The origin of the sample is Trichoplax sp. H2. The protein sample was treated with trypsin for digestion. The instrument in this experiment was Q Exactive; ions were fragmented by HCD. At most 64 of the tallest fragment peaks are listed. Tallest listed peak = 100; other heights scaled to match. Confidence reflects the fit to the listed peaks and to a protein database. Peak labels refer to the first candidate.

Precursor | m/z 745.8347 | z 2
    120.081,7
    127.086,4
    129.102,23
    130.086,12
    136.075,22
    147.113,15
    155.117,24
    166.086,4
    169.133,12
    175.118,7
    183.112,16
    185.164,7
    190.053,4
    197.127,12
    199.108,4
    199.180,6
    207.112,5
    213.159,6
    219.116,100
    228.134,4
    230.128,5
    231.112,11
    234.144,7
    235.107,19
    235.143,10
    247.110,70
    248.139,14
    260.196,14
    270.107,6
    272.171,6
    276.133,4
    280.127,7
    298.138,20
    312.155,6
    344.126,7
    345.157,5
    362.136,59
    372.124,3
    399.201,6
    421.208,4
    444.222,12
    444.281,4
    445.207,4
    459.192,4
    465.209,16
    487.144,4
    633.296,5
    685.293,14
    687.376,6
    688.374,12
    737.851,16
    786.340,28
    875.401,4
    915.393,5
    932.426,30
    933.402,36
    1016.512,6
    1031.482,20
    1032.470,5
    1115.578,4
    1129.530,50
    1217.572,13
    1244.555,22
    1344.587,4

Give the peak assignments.
147.113 (y1), 234.144 (y2), 465.209 (y4), 685.293 (y6), 786.340 (y7), 933.402 (y8), 1032.470 (y9), 1129.530 (y10), 1244.555 (y11), 247.110 (b2), 362.136 (b3), 459.192 (b4), 129.102 (y1-H2O), 130.086 (y1-NH3), 915.393 (y8-H2O), 183.112 (b2-CH4SO), 298.138 (b3-CH4SO), 344.126 (b3-H2O), 219.116 (a2), 169.133 (PV-CO internal), 197.127 (PV internal), 312.155 (VDP internal), 120.081 (imm(F)), 136.075 (imm(Y))

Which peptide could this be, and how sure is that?
- M(ox)VDPVFTGYC(cam)ASK 99%

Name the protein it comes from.
UDP-N-acetylglucosamine diphosphorylase (TRIADDRAFT_20208, B3RKP9, Trichoplax adhaerens), residues 260 to 272.

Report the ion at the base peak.
m/z 219.116: a2, the first 2 residues (MV), charge 1+, minus CO.

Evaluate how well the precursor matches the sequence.
Calculation gives m/z 745.8363, hence an error of -2.2 ppm.